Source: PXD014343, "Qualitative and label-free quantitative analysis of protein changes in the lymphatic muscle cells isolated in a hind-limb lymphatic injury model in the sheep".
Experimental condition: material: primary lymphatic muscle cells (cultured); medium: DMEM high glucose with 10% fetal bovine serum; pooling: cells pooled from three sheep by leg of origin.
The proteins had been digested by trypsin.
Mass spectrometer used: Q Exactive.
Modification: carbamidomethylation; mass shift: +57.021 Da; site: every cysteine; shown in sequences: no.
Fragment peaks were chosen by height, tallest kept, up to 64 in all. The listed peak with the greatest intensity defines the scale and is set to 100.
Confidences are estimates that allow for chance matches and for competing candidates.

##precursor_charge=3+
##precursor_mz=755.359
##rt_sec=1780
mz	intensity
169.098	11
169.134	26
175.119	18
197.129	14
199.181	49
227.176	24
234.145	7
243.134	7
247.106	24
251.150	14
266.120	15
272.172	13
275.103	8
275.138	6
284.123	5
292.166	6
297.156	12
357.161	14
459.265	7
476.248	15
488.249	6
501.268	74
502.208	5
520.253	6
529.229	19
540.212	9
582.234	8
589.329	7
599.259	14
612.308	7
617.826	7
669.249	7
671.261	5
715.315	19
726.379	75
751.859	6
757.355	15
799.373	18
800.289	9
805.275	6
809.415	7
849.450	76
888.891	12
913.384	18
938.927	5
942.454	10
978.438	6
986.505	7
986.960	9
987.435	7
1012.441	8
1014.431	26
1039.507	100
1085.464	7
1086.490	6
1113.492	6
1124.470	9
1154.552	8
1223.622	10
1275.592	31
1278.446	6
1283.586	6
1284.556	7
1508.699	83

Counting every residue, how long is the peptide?
It contains 18 residues.

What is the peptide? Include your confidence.
YKPVCNQVECHPYLNQSK
Est. probability: 99%

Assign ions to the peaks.
849.450: y7+
1275.592: y10+
476.248: y4+
888.891: y14++
986.960: y16++
986.505: y8+
234.145: y2+
589.329: y5+
292.166: b2+
751.859: y12++
275.138: b2-NH3+
978.438: y16-NH3++

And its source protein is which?
NADP-dependent oxidoreductase domain-containing protein (JEQ12_004305, A0A836CWF8), residues 184 to 201 (shared; other genes: 14).